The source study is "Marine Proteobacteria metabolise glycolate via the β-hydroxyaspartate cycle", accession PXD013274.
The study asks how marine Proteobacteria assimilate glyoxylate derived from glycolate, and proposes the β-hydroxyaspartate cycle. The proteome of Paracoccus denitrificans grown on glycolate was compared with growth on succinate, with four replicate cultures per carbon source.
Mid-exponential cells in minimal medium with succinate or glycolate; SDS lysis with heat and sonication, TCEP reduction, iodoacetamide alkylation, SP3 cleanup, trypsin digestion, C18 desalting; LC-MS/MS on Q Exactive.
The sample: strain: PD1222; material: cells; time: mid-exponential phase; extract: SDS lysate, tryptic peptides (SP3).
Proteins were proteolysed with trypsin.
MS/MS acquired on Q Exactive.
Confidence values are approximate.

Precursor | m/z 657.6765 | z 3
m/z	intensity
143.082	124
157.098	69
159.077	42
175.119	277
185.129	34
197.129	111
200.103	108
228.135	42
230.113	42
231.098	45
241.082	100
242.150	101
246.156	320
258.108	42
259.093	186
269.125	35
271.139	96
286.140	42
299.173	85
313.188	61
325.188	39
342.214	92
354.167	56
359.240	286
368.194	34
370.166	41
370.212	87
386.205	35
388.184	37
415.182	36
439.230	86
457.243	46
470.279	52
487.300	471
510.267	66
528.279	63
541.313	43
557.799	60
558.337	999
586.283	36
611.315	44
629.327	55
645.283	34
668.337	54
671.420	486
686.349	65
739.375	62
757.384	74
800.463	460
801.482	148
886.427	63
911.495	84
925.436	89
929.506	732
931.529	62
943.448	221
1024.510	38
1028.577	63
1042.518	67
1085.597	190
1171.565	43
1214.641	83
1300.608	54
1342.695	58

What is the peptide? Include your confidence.
AAVGASATGAEGVEELAQIAR
Reliability: 0.99
Close rivals: nothing close

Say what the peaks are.
ion	m/z
y1	175.12
y2	246.16
y3	359.24
y4	487.30
y5	558.34
y6	671.42
y7	800.46
y8	929.51
y9	1028.58
y10	1085.60
y11	1214.64
y13	1342.70
b2	143.08
b3	242.15
b4	299.17
b5	370.21
b6	457.24
b7	528.28
b8	629.33
b9	686.35
b10	757.38
b11	886.43
b12	943.45
b13	1042.52
b14	1171.57
b15	1300.61
y3-NH3	342.21
y5-NH3	541.31
y8-H2O	911.50
b6-H2O	439.23
b7-H2O	510.27
b8-H2O	611.32
b9-H2O	668.34
b10-H2O	739.38
b12-H2O	925.44
b13-H2O	1024.51
int VG	157.10
int AS	159.08
int LA	185.13
int AQ	200.10
int AVG	228.14
int ASA	230.11
int EE-CO	231.10
int EE-H2O	241.08
int GAE	258.11
int EE	259.09
int EGV	286.14
int LAQ	313.19
int EGVE	415.18

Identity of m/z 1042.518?
Ion b13 is the peak at m/z 1042.518: the first 13 residues (AAVGASATGAEGV), charge 1+.

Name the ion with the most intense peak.
The ion y5 accounts for m/z 558.337: the last 5 residues (AQIAR), charge 1+.

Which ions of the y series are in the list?
y1, y2, y3, y4, y5, y6, y7, y8, y9, y10, y11 and y13.